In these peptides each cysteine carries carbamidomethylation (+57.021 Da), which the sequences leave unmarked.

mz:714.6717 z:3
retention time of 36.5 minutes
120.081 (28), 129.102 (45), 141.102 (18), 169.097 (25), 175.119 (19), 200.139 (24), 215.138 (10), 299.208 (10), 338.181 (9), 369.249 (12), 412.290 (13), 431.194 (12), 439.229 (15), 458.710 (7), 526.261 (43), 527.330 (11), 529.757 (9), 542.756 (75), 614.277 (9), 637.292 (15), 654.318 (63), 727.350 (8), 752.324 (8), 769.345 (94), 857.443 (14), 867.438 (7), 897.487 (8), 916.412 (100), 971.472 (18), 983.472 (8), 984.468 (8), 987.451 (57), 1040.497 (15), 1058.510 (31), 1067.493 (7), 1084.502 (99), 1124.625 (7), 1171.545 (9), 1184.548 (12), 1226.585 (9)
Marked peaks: 120.081: F immonium, 141.102: internal-PA-CO, 169.097: internal-PA, 175.119: y1+, 338.181: y2+, 431.194: internal-PAFD, 439.229: y3+, 458.710: y7++, 526.261: y4+, 542.756: y9++, 637.292: y5-NH3+, 654.318: y5+, 752.324: y6-NH3+, 769.345: y6+, 916.412: y7+, 987.451: y8+, 1084.502: y9+, 1171.545: y10+
Candidate sequences:
1. [Carbamyl]-RVLDTNDNSPAFDQSTYR (confidence 90%)
PTMs: carbamylation on the N-terminus
Monoisotopic mass: 2140.9774 Da
Precursor mass error: +7.4 ppm
Matched intensity: 70%
Protein's organism: Homo sapiens
Neutral mass: 2140.993 Da

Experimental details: Biological source: Homo sapiens. Dissociation method: HCD.